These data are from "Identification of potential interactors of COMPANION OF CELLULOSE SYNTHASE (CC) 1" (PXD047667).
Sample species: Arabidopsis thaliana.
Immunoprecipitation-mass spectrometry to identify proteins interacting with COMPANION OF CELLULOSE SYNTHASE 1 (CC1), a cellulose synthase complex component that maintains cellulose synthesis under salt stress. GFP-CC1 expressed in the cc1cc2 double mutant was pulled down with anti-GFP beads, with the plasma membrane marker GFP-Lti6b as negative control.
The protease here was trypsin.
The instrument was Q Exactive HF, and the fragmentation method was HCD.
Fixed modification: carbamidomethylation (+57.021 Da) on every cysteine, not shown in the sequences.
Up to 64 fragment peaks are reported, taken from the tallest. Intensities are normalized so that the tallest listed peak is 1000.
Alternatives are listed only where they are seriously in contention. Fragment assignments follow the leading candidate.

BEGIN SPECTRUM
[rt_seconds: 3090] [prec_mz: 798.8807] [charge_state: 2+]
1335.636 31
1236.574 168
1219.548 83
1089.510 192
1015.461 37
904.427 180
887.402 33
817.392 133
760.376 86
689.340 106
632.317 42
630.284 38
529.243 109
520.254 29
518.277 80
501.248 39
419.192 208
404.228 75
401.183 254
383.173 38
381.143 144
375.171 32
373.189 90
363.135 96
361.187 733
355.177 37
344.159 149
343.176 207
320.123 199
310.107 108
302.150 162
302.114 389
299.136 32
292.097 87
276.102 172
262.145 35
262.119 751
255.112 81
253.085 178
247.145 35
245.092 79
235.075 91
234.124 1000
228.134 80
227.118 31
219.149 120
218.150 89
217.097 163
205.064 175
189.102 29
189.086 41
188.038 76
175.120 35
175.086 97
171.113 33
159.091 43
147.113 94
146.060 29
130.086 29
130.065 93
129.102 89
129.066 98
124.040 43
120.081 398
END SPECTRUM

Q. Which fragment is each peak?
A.
y1 +K: 147.11
y2 +A: 218.15
y3 +W: 404.23
y4 +N: 518.28
y5 +N: 632.32
y6 +G: 689.34
y7 +A: 760.38
y8 +G: 817.39
y9 +S: 904.43
y11 +GQ: 1089.51
y12 +F: 1236.57
y13 +V: 1335.64
b2 +NF: 262.12
b3 +V: 361.19
y1-H2O: 129.10
y1-NH3: 130.09
y4-NH3: 501.25
y9-NH3: 887.40
y10-NH3: 1015.46
y12-NH3: 1219.55
b2-NH3: 245.09
b3-H2O: 343.18
b3-NH3: 344.16
a2: 234.12
int. GA: 129.07
int. FV-CO: 219.15
int. FV: 247.15
immonium F: 120.08
immonium W: 159.09

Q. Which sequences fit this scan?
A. NFVFGQSGAGNNWAK, very strong, 99%

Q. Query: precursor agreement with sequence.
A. Theoretical m/z 798.8813; mass error -0.8 ppm.

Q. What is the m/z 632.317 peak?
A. It is y5 at m/z 632.317: the last 5 residues (NNWAK), charge 1+.